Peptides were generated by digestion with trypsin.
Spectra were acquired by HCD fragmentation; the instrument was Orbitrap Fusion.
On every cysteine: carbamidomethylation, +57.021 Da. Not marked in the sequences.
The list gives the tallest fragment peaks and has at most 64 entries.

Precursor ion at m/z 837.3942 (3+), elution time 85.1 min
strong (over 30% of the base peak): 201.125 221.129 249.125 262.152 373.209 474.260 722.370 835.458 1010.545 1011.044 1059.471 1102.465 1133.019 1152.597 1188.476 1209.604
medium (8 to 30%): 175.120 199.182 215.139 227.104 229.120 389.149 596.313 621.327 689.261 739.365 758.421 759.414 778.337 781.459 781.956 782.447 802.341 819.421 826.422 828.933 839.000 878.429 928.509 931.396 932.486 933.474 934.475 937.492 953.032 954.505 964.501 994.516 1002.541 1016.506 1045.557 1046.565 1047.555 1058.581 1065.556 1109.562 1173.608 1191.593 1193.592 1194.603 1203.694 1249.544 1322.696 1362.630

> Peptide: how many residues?
The peptide is 23 residues long.

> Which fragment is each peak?
y3 +PEK (373.21); y4 +T (474.26); y5 +F (621.33); y6 +T (722.37); y7 +I (835.46); y8 +E (964.50); y9 +T (1065.56); y10 +S (1152.60); y11 +G (1209.60); y12 +I (1322.70); b2 +DL (229.12); b3 +C (389.15); b6 +DGQ (689.26); b7 +L (802.34); b8 +E (931.40); b11 +GAE (1188.48); y9-H2O (1047.56); y11-H2O (1191.59); y21-NH3^2 (1133.02); a2 (201.13)

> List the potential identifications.
DLCDGQLEGAEIGSTEITFTPEK, probability 99%

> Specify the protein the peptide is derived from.
RNA 3'-terminal phosphate cyclase (RTCA, O00442), residues 61 to 83.

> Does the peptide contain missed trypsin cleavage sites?
None were missed.

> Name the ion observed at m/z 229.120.
The ion b2 gives the peak at m/z 229.120; it corresponds to the first 2 residues (DL), charge 1+.

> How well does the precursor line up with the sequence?
Calc. m/z 837.3916, error +3.1 ppm.